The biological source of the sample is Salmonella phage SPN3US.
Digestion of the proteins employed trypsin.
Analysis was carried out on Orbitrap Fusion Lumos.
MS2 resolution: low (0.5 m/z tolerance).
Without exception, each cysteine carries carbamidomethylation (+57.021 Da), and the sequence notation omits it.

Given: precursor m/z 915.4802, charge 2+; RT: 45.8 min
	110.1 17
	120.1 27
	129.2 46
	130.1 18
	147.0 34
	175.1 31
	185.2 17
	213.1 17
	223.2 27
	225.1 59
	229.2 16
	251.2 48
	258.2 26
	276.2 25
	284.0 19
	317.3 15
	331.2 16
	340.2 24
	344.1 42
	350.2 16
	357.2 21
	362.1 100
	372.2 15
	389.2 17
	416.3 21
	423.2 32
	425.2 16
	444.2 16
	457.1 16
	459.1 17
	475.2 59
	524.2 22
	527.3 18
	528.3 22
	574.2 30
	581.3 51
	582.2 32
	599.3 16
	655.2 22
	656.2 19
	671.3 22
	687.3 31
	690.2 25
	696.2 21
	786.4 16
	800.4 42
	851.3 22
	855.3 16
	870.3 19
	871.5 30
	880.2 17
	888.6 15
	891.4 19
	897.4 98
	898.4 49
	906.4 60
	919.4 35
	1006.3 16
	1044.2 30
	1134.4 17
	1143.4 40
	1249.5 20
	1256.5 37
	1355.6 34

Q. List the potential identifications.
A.
1) SHHIVIVEDEPVTQAR - 99%

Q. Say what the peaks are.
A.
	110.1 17 immonium H
	120.1 27 none
	129.2 46 none
	130.1 18 none
	147.0 34 none
	175.1 31 y1
	185.2 17 none
	213.1 17 none
	223.2 27 none
	225.1 59 b2
	229.2 16 none
	251.2 48 none
	258.2 26 none
	276.2 25 none
	284.0 19 none
	317.3 15 none
	331.2 16 none
	340.2 24 none
	344.1 42 b3-18
	350.2 16 none
	357.2 21 none
	362.1 100 b3
	372.2 15 none
	389.2 17 none
	416.3 21 none
	423.2 32 none
	425.2 16 none
	444.2 16 none
	457.1 16 b4-18 or y4-18
	459.1 17 none
	475.2 59 y4
	524.2 22 none
	527.3 18 none
	528.3 22 none
	574.2 30 b5 or y5
	581.3 51 none
	582.2 32 none
	599.3 16 none
	655.2 22 none
	656.2 19 none
	671.3 22 y6
	687.3 31 b6
	690.2 25 none
	696.2 21 none
	786.4 16 b7
	800.4 42 y7
	851.3 22 none
	855.3 16 none
	870.3 19 none
	871.5 30 none
	880.2 17 none
	888.6 15 none
	891.4 19 none
	897.4 98 b8-18
	898.4 49 b8-18 M+1
	906.4 60 prec-18^2
	919.4 35 none
	1006.3 16 none
	1044.2 30 y9
	1134.4 17 none
	1143.4 40 y10
	1249.5 20 none
	1256.5 37 y11
	1355.6 34 y12